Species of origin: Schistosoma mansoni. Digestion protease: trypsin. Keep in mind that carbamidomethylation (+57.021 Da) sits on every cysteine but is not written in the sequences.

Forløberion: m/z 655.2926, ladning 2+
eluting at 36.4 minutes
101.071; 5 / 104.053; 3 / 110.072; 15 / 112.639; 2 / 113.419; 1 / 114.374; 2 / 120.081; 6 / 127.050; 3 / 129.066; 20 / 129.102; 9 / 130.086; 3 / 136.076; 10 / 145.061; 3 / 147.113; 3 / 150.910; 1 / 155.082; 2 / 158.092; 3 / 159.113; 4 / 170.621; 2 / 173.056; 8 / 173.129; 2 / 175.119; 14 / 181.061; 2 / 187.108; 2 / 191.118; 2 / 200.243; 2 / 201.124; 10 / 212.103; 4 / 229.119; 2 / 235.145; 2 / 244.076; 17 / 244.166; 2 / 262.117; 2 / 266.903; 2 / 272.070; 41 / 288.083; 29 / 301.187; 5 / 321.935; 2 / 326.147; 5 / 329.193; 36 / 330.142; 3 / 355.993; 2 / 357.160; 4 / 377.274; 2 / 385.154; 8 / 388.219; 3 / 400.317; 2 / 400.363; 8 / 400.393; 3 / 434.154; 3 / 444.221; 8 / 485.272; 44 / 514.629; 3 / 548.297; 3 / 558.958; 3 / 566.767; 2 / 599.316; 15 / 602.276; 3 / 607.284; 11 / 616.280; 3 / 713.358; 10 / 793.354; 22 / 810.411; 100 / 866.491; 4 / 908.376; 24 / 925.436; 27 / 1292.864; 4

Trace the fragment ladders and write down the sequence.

A neutral mass of 1308.571 Da follows from the precursor at m/z 655.2926 with charge 2+.

y ladder as read from the C-terminus, with water plus a proton (19.018) as the base:
y1 147.113: +128.095 = K
y2 244.166: +97.053 = P
y3 301.187: +57.021 = G
y4 388.219: +87.032 = S
y5 485.272: +97.053 = P
y6 599.316: +114.044 = N
y7 713.358: +114.042 = N
y8 810.411: +97.053 = P
y9 925.436: +115.025 = D
Last y -> MH+ (whole peptide): 384.14 = unidentified residues

From the N-terminus, the b series, with one proton (1.007) as its origin:
b ion 272.070: +271.063 = unidentified residues
b ion 385.154: +113.084 = L/I

Reading, N- to C-terminus: (271.063 Da)LDPNNPSGPK (unresolved stretches are given as masses). Any L could be I.

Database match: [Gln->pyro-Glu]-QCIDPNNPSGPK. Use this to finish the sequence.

271.063: [Gln->pyro-Glu]-QC[Carbamidomethyl], 271.063 by calculation
Total: 1308.577 Da calculated, 1308.571 Da from the precursor.

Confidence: fairly confident
Fragment matches:
ion	m/z
y1	147.113
y2	244.166
y3	301.187
y4	388.219
y5	485.272
y6	599.316
y7	713.358
y8	810.411
y9	925.436
b2	272.070
b3	385.154
y1-H2O	129.102
y1-NH3	130.086
a2	244.076
a3	357.160
int SG-H2O	127.050
int SG	145.061
int GP	155.082
int ID-CO	201.124
int PN	212.103
int ID	229.119
int PNN	326.147
imm. Q	101.071